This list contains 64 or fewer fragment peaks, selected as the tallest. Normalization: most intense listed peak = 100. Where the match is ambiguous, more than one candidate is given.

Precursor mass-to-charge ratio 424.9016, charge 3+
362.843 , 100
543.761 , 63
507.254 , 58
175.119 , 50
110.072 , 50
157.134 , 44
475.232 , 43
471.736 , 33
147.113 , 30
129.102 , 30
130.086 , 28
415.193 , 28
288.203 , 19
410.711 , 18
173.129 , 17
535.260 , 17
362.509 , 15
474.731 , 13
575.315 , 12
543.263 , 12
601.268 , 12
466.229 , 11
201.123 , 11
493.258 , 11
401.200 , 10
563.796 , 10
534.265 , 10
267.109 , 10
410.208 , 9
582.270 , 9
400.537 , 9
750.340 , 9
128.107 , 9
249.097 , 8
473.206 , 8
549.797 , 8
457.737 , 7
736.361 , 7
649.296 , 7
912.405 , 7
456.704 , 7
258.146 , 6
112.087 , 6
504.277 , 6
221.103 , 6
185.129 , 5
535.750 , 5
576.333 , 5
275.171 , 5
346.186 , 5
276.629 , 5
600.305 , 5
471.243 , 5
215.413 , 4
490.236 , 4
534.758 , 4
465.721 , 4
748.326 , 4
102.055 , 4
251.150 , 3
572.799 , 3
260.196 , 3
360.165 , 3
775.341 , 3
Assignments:
147.113  y1 +K
260.196  y2 +L
415.193  b6++
471.736  b7++ +L
507.254  b8++ +A
563.796  b9++ +L
129.102  y1-H2O
130.086  y1-NH3
549.797  y9-H2O++
102.055  imm E
112.087  imm R-NH3
Likeliest peptide: RREEEELALK
Confidence: fairly high
Modifications: none; Molecular formula: C53H93N17O19; Calculated mass: 1271.6834 Da; Intensity explained: 24%; Bonds covered: 4 of 9; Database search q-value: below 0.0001; Protein match: RNA polymerase sigma factor SigA (rpoD, Q0RP58); Protein positions: 96-105; Taxon: Frankia alni

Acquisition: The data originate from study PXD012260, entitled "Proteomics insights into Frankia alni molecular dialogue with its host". The sample derives from Frankia alni ACN14a. Proteins briefly run into SDS-PAGE, excised as a single band, trypsin-digested; peptides analysed by nanoLC-MS/MS on a Q Exactive HF. Protease used: trypsin.